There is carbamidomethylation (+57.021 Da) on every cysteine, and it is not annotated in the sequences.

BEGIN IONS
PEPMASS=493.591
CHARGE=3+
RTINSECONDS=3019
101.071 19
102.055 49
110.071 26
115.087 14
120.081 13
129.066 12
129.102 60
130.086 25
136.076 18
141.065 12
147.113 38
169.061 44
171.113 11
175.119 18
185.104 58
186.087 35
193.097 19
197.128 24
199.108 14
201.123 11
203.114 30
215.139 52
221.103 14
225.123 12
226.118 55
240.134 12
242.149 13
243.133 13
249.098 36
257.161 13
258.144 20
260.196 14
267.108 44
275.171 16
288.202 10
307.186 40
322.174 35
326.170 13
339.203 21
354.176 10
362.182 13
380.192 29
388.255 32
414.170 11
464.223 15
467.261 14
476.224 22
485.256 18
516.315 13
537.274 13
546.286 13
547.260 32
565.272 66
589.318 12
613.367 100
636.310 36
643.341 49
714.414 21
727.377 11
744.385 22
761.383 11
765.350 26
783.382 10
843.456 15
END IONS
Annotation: 147.113 is y(1) +K, 275.171 is y(2) +Q, 388.255 is y(3) +L, 516.315 is y(4) +Q, 613.367 is y(5) +P, 307.186 is y(5)²⁺, 714.414 is y(6) +T, 843.456 is y(7) +E, 267.108 is b(2) +EH, 380.192 is b(3) +L, 565.272 is b(5) +NA, 636.310 is b(6) +A, 765.350 is b(7) +E, 129.102 is y(1)-H2O, 130.086 is y(1)-NH3, 257.161 is y(2)-H2O, 258.144 is y(2)-NH3, 249.098 is b(2)-H2O, 362.182 is b(3)-H2O, 476.224 is b(4)-H2O, 547.260 is b(5)-H2O, 102.055 is a(1), 537.274 is a(5), 171.113 is int TP-CO, 186.087 is int NA, 199.108 is int TP, 226.118 is int PQ, 242.149 is int QL, 339.203 is int PQL, 467.261 is int PQLQ, 101.071 is immonium Q, 110.071 is immonium H
Assignment: EHLNAAETPQLQK
ID confidence: 99%
Runners-up: none close
Elemental formula: C63H103N19O22
Monoisotopic mass: 1477.7525 Da
Share of listed intensity explained: 61%
Cleavages seen: 10 of 12
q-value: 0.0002
From protein: OsmC-like protein (D9Q98_003110, A0A9D4YYP7)

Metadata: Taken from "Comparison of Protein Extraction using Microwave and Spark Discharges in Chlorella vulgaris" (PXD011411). Organism: Chlorella vulgaris. Conditions of this sample: material: whole cells; treatment: spark discharge; extract: pellet; time: directly processed. The proteins were cleaved with trypsin. Instrument and fragmentation method: Q Exactive, HCD.